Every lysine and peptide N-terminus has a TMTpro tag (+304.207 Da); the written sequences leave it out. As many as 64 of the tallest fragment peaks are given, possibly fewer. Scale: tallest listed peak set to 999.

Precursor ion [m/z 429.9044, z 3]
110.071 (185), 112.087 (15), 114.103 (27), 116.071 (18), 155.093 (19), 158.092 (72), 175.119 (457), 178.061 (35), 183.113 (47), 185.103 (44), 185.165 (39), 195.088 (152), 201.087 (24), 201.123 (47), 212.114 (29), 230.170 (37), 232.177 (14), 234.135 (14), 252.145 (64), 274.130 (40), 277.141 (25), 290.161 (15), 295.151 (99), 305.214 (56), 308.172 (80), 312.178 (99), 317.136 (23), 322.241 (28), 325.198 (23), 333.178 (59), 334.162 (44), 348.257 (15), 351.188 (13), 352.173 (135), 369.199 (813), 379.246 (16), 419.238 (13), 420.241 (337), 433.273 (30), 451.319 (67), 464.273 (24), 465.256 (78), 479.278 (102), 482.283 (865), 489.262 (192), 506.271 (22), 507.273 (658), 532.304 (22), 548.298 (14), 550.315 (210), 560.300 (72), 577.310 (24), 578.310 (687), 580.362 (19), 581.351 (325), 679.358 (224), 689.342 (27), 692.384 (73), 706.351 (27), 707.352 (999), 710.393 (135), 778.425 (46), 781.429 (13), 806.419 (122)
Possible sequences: {"DSAEVLGHR": "99%"}
Calculated mass: 1286.6904 Da; Mass error: +0.8 ppm; Backbone bonds with an ion: 8 of 8; Protein: Glutamate carboxypeptidase 2 (Folh1, O35409); Position in protein: 9-17; Taxon: Mus musculus; Order taken from the database: none
Peaks accounted for: 110.071 imm. H; 112.087 imm. R-NH3; 158.092 y1-NH3; 175.119 y1; 185.103 y3++; 195.088 internal-GH; 201.087 internal-AE; 290.161 y8+++; 295.151 y2-NH3; 305.214 cleaved tag; 308.172 internal-LGH; 312.178 y2; 351.188 y3-H2O; 352.173 y3-NH3; 369.199 y3; 420.241 b1; 464.273 y4-H2O; 465.256 y4-NH3; 479.278 a2; 482.283 y4; 489.262 b2-H2O; 507.273 b2; 550.315 a3; 560.300 b3-H2O; 578.310 b3; 581.351 y5; 679.358 a4; 689.342 b4-H2O; 692.384 y6-H2O; 707.352 b4; 710.393 y6; 778.425 a5; 781.429 y7; 806.419 b5

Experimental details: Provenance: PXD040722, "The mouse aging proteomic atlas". The sample derives from Mus musculus. Sample conditions: strain: C57BL/6J; genotype: wild type; mixed in run: ages 6, 15, 24 and 30 months. enzyme=trypsin. For these measurements the instrument was Orbitrap Fusion Lumos.